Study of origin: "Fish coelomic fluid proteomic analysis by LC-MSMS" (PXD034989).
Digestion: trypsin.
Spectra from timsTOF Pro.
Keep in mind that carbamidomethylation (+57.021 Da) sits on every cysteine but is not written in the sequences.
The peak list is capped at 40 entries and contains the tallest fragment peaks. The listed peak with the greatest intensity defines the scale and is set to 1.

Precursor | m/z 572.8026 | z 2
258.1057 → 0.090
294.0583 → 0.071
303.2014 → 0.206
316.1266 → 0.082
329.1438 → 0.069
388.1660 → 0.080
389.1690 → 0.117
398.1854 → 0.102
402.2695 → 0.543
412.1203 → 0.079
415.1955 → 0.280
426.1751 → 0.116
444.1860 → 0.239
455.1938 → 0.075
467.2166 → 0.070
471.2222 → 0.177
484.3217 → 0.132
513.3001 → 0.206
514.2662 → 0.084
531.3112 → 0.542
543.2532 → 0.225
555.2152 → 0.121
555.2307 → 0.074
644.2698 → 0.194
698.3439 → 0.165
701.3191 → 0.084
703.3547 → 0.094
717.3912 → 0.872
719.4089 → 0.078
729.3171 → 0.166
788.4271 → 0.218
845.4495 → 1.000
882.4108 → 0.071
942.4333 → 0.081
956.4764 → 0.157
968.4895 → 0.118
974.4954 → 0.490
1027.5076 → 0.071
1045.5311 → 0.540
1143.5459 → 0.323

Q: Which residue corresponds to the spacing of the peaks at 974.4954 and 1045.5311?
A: For a gap of 71.0357, the match is alanine (A), with residue mass 71.0371.

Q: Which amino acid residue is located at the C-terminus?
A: Lysine [K].

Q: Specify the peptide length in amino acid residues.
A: A total of 11 residues.

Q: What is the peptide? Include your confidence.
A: VAEGAWEVGVK - 99%

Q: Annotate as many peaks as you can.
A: 258.1057 = AEG internal | 303.2014 = y3 | 316.1266 = WE internal | 329.1438 = AEGA internal | 402.2695 = y4 | 415.1955 = WEV internal | 444.1860 = EGAW internal | 513.3001 = y5-H2O | 514.2662 = y10-H2O(2+) | 531.3112 = y5 | 717.3912 = y6 | 788.4271 = y7 | 845.4495 = y8 | 956.4764 = y9-H2O | 974.4954 = y9 | 1045.5311 = y10